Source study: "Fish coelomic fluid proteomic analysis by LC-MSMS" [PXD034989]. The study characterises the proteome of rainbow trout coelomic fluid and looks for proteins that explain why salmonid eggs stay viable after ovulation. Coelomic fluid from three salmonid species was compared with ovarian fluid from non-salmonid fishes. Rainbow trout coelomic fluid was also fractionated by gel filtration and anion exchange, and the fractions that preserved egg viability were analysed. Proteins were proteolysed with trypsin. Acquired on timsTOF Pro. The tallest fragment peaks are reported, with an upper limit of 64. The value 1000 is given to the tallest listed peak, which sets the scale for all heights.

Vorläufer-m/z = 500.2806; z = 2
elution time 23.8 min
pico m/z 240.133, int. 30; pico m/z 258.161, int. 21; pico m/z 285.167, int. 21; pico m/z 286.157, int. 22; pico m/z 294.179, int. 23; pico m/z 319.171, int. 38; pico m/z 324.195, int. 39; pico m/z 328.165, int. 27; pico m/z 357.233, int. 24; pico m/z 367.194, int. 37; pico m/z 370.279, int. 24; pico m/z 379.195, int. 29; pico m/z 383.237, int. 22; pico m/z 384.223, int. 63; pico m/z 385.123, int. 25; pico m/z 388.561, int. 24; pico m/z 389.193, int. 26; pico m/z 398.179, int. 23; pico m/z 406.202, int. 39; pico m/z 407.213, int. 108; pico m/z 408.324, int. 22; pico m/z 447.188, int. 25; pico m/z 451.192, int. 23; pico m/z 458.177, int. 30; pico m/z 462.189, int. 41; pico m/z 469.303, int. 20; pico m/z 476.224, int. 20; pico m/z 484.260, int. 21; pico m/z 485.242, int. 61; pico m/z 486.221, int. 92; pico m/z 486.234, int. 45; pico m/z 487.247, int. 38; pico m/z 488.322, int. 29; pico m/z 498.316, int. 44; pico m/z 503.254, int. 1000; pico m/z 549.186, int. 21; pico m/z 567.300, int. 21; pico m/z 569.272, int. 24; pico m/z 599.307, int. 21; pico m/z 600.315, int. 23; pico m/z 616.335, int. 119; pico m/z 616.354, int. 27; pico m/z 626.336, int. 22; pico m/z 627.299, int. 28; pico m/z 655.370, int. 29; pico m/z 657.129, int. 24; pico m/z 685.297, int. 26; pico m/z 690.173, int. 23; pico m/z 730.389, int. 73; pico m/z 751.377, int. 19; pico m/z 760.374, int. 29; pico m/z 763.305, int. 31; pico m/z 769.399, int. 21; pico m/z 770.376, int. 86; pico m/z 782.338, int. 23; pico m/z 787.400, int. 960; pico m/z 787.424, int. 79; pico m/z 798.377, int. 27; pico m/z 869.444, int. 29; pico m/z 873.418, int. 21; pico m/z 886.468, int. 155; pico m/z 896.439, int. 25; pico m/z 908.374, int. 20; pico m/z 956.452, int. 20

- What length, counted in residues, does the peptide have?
  The peptide is 10 residues long.

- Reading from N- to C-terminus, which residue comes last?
  Arginine, R.

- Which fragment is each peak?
  319.171: y3+ | 367.194: b4-NH3+ | 384.223: b4+ | 406.202: y4+ | 485.242: y5-H2O+ | 486.221: y5-NH3+ | 503.254: y5+ | 599.307: y6-NH3+ | 616.335: y6+ | 730.389: y7+ | 769.399: y8-H2O+ | 770.376: y8-NH3+ | 787.400: y8+ | 869.444: y9-NH3+ | 886.468: y9+

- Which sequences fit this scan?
  LVGNLPSSGR
Confidence: 99%

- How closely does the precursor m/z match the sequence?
  Theoretical m/z 500.2827; mass error -4.2 ppm.